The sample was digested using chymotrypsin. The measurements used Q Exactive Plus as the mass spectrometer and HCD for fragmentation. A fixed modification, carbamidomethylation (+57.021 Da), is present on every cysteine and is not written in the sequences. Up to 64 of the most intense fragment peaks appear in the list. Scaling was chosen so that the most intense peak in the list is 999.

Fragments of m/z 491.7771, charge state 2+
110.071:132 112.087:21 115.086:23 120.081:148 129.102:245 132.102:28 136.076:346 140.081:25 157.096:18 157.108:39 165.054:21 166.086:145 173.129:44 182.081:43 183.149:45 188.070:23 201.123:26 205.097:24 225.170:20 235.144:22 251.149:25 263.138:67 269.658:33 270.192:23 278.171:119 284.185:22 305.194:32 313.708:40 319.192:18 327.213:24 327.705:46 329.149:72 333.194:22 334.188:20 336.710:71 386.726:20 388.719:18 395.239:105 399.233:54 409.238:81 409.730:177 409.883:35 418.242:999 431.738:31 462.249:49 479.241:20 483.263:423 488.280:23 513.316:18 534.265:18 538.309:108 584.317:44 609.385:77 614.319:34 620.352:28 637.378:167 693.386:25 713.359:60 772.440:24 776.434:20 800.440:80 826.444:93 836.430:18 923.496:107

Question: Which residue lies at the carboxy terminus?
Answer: Phenylalanine, F.

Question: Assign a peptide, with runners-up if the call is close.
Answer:
  RIERVYF (very high)

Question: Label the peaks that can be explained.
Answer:
112.09	immonium R-NH3
120.08	immonium F
136.08	immonium Y
166.09	y1
235.14	int VY-CO
263.14	int VY
269.66	b4-NH3++
270.19	b2
278.17	b4++
319.19	b5-NH3++
327.71	b5++
329.15	y2
399.23	b3
409.24	b6++
483.26	p-NH3++
538.31	b4-NH3
584.32	y4
637.38	b5-NH3
713.36	y5
800.44	b6-NH3
826.44	y6

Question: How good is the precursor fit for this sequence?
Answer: Calculation gives m/z 491.7771, hence an error of 0.0 ppm.

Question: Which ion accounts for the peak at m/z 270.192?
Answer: At m/z 270.192 the ion is b2, which denotes the first 2 residues (RI), charge 1+.

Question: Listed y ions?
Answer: y1, y2, y4, y5 and y6.

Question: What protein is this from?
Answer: Ryanodine receptor 2 (RYR2, Q92736), residues 4144 to 4150.